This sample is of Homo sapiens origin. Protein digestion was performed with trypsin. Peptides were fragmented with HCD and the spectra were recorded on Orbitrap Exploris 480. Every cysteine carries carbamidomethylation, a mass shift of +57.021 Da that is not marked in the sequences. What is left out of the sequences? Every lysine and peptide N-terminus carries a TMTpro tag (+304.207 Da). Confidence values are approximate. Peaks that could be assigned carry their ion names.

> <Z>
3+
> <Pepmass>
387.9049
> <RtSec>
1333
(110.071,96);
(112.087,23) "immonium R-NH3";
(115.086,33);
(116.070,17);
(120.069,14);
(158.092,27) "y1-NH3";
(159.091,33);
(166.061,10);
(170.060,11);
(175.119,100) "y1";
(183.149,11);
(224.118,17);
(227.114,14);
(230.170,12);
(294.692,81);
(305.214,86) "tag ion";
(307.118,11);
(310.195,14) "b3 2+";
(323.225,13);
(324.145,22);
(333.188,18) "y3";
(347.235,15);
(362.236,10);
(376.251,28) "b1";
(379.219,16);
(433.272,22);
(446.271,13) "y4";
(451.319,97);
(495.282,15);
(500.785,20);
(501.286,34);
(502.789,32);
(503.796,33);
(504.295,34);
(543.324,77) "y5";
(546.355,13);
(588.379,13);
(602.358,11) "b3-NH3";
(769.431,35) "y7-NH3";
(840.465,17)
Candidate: ASRPLSAR
Estimated confidence: 99%
Next best: none in contention
Modified residues: only the fixed ones
Bonds covered: 5 of 7
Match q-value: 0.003
Source protein: Microtubule-associated protein 1S (MAP1S, Q66K74)
Position in protein: 895-902